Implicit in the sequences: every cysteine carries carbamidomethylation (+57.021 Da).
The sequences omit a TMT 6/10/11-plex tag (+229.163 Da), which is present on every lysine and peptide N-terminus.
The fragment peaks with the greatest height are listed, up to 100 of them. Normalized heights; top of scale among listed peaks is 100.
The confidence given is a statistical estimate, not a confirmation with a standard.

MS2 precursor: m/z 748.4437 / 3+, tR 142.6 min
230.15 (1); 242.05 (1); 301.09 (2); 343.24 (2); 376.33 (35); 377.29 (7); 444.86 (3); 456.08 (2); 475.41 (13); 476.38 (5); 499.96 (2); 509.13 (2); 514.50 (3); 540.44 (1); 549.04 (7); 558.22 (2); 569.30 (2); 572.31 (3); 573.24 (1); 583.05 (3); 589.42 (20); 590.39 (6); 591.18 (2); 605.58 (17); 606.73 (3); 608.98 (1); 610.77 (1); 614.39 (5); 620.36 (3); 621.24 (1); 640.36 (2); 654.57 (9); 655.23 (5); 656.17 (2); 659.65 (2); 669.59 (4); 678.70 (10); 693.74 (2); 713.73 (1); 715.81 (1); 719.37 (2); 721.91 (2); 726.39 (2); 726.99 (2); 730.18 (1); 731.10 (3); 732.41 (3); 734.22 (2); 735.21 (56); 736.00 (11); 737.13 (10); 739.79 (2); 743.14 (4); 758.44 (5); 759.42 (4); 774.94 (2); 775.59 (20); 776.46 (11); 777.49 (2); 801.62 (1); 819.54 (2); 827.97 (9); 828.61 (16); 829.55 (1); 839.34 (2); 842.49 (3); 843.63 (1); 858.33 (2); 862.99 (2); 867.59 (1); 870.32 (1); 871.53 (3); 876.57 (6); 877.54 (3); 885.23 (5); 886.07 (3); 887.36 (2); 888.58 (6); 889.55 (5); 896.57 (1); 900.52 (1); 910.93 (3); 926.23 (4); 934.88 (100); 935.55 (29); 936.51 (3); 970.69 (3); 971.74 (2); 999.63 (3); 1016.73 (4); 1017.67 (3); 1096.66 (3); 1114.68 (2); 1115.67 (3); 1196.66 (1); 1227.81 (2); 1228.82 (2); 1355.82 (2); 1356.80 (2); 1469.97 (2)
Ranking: {"ILLGSEQGSLQLWNVK": 0.99}
Formula: C97[13C]8H173N23[15N]2O28 | Calculated mass: 2242.3091 Da | Mass error: +0.1 ppm | Bonds covered: 10 of 15 | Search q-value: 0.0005 | Source protein: WD repeat-containing protein 36 (WDR36, Q8NI36) | Position in protein: 164-179 | Measured neutral mass: 2242.309 Da
Peak labels:
y1: 376.33
y2: 475.41
y3: 589.42
y4: 775.59
y5: 888.58
y5++: 444.86
y6: 1016.73
b6: 842.49
b7: 970.69
b8++: 514.50
b9: 1114.68
b10: 1227.81
b10++: 614.39
b11: 1355.82
b11++: 678.70
b12++: 735.21
b13++: 827.97
b14++: 885.23
b15++: 934.88
y4-NH3: 758.44
y5-NH3: 871.53
b9-H2O: 1096.66
b10-H2O++: 605.58
y1 M+1: 377.29
y2 M+1: 476.38
y3 M+1: 590.39
y4 M+1: 776.46
b6 M+1: 843.63
b7 M+1: 971.74
y6 M+1: 1017.67
b10 M+1: 1228.82
b11 M+1: 1356.80

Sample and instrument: The sample was taken from Homo sapiens. Sample details: strain: SH-SY5Y; material: cell lysate; extract: streptavidin enrichment of probe-labelled proteins. The digesting enzyme was trypsin. Precursors were fragmented using CID; instrument: Orbitrap Fusion Lumos. MS2 resolution: low (0.5 m/z tolerance).